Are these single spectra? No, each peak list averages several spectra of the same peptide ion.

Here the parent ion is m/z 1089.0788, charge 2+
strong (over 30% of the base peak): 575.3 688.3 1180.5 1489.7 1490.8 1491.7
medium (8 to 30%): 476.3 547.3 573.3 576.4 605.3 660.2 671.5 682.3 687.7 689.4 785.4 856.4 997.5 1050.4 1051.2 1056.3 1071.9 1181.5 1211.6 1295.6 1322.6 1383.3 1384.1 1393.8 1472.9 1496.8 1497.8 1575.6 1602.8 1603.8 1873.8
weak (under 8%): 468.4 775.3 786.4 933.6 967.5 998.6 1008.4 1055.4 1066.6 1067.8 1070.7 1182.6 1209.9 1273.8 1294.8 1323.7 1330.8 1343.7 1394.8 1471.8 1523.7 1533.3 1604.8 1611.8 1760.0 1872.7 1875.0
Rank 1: [iTRAQ8plex]-NGVIPPDATTLNYVENR [confident]
Modifications: an iTRAQ 8-plex tag on the N-terminus
Molecular formula: C88[13C]7H153N26[15N]O31
Monoisotopic mass: 2176.1431 Da
Share of listed intensity explained: 56%
From protein: 3-isopropylmalate dehydratase large subunit, chloroplastic (IIL1, Q94AR8)
Organism: Arabidopsis thaliana
Ions assigned:
476.3	b2
547.3	a3
575.3	b3
576.4	b3+i
660.2	a4
671.5	b4-NH3
688.3	b4
689.4	b4+i
785.4	b5
786.4	b5+i
997.5	b7
998.6	b7+i
1008.4	y8
1050.4	b8-H2O
1180.5	y10
1181.5	y10+i
1295.6	y11
1471.8	y13-H2O
1489.7	y13
1490.8	y13+i
1602.8	y14
1603.8	y14+i
1760.0	b14

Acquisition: Material from Arabidopsis thaliana was analysed. Peptides were fragmented with CID. MS2 resolution: low (0.5 m/z tolerance).